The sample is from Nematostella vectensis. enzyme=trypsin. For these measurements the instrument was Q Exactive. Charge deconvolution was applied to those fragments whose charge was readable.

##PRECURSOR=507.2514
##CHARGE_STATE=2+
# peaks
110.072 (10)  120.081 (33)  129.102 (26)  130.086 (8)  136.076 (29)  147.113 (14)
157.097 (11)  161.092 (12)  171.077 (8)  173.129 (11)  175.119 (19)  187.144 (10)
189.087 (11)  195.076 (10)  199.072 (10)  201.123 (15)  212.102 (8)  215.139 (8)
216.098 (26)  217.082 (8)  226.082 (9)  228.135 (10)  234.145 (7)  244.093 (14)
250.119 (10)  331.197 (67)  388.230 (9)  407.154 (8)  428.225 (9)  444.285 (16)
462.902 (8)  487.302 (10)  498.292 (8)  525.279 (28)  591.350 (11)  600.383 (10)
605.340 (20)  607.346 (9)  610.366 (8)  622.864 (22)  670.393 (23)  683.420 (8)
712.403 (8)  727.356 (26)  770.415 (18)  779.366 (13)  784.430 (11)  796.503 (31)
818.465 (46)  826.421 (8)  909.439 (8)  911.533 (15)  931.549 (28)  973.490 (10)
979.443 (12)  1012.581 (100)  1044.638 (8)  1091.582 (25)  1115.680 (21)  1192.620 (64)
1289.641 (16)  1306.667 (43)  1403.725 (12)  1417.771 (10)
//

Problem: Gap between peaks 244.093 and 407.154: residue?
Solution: The observed gap, 163.061, agrees with the residue mass of tyrosine (Y), 163.063.

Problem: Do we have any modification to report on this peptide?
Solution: Negative.

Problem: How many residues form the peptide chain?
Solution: 8 residues long.

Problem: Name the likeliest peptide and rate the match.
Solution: NEYYIPSK (firm, 99%)

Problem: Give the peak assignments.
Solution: 147.11 = y(1), 234.15 = y(2), 331.20 = y(3), 444.29 = y(4), 607.35 = y(5), 770.42 = y(6), 244.09 = b(2), 407.15 = b(3), 129.10 = y(1)-H2O, 130.09 = y(1)-NH3, 226.08 = b(2)-H2O, 216.10 = a(2), 136.08 = imm. Y